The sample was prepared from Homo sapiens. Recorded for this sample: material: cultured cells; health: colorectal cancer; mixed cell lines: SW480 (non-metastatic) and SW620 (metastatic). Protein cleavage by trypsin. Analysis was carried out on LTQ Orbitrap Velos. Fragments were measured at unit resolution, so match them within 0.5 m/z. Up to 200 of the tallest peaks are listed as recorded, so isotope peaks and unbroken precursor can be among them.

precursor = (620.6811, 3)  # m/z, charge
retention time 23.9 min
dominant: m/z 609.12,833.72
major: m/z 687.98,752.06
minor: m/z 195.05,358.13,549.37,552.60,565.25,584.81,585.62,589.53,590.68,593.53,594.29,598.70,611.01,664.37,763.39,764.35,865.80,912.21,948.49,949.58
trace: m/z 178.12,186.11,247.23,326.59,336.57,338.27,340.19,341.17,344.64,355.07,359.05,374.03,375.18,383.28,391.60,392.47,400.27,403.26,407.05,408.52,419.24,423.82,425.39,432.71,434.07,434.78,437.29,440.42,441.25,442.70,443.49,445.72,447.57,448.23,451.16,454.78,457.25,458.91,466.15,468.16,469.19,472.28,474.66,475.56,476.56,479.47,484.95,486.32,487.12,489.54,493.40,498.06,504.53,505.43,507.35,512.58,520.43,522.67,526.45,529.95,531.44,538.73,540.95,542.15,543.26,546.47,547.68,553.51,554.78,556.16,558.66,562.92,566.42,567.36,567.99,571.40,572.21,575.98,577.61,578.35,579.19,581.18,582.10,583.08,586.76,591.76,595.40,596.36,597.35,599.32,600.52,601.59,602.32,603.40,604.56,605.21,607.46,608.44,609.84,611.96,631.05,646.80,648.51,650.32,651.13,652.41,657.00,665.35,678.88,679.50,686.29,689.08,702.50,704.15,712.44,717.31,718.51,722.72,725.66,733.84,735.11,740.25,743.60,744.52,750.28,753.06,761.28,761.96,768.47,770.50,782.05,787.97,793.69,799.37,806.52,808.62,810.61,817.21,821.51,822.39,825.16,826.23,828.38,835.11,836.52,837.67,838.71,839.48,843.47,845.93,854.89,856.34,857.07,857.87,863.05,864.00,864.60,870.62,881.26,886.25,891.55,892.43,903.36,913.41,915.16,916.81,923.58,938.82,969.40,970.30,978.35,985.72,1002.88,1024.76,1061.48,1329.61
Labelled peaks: 437.29 (y3 +VYR), 565.25 (y4 +Q), 664.37 (y5 +V), 763.39 (y6 +V), 948.49 (y8 +GK), 474.66 (y8^2), 531.44 (y9^2 +I), 687.98 (y12^2 +GQQ), 752.06 (y13^2 +K), 833.72 (y14^2 +Y), 195.05 (b2 +GH), 358.13 (b3 +Y), 799.37 (b7), 549.37 (b10^2 +IGK), 598.70 (b11^2 +V), 648.51 (b12^2 +V), 712.44 (b13^2 +Q), 843.47 (b15^2 +VY), 340.19 (b3-H2O), 468.16 (b4-H2O), 359.05 (b3 iso1), 469.19 (b4-H2O iso1), 566.42 (y4 iso1), 665.35 (y5 iso1), 764.35 (y6 iso1), 949.58 (y8 iso1)
Putative IDs:
1) GHYKGQQIGKVVQVYR 99%
Bond coverage: 10 of 15; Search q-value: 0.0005